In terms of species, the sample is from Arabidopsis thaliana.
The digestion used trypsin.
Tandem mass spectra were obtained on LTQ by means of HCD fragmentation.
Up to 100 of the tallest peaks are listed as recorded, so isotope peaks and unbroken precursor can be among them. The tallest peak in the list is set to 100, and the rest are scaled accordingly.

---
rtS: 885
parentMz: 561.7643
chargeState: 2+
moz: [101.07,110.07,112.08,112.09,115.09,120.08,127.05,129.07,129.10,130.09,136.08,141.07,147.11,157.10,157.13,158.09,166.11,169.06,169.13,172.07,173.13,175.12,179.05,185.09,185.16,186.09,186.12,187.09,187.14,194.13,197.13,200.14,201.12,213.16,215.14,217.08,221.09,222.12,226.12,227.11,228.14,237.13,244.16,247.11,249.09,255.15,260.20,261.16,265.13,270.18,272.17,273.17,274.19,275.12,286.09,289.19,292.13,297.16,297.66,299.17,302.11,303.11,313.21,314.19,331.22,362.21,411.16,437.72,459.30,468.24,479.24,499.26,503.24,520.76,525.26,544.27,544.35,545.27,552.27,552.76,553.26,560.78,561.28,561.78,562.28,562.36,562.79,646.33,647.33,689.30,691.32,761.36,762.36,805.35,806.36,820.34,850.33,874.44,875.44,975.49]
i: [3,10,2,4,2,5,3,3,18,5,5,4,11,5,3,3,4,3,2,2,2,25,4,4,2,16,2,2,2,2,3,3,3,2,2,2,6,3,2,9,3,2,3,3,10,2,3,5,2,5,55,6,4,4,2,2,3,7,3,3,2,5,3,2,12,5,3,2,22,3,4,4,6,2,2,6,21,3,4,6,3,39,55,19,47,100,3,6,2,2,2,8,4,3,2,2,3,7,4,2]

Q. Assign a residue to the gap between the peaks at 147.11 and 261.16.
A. Gap of 114.05 observed, consistent with residue mass 114.04 for asparagine (N).

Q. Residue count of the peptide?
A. Length: 9 residues.

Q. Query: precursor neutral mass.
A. 1121.514 Da, which is the difference m/z − 1.00728 multiplied by 2.

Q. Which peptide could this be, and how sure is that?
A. M(ox)TLDFHTNK
Confidence: very high

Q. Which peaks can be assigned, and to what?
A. 147.11 y1; 261.16 y2; 499.26 y4; 646.33 y5; 761.36 y6; 874.44 y7; 437.72 y7²⁺; 975.49 y8; 249.09 b2; 129.10 y1-H2O; 130.09 y1-NH3; 479.24 y8-H2O²⁺; 185.09 b2-CH4SO; 221.09 a2; 552.76 precursor-H2O²⁺; 110.07 H immonium; 120.08 F immonium; 553.26 precursor-H2O²⁺ isotope; 647.33 y5 isotope; 762.36 y6 isotope; 875.44 y7 isotope

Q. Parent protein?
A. Small ribosomal subunit protein eS17z (RPS17A, P49205), residues 24 to 32; it is shared, with other genes numbering 3.